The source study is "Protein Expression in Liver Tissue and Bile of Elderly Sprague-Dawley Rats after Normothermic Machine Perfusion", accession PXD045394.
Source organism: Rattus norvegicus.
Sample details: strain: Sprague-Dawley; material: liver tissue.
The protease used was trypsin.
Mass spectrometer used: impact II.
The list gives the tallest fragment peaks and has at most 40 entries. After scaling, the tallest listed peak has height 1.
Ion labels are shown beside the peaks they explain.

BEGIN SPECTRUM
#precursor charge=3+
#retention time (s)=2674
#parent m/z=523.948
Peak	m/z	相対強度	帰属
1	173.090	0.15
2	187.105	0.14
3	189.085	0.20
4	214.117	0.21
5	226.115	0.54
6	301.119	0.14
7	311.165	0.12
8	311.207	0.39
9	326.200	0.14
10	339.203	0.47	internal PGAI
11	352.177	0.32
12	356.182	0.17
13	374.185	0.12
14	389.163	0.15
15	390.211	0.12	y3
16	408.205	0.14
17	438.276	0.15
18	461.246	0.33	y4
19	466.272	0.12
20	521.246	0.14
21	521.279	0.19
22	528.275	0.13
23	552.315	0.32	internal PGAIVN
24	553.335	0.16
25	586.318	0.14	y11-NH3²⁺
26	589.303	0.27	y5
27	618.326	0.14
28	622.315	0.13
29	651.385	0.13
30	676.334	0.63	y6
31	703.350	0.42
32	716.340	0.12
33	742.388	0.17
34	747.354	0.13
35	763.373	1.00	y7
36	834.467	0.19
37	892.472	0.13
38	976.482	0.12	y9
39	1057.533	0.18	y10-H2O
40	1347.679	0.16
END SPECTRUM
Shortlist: {"GVPGAIVNVSSQASQR": "fairly high"}
Modified residues: none
Calculated monoisotopic mass: 1568.8271 Da
Intensity explained: 39%
Bond coverage: 6 of 15
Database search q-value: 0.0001
Measured neutral mass: 1568.822 Da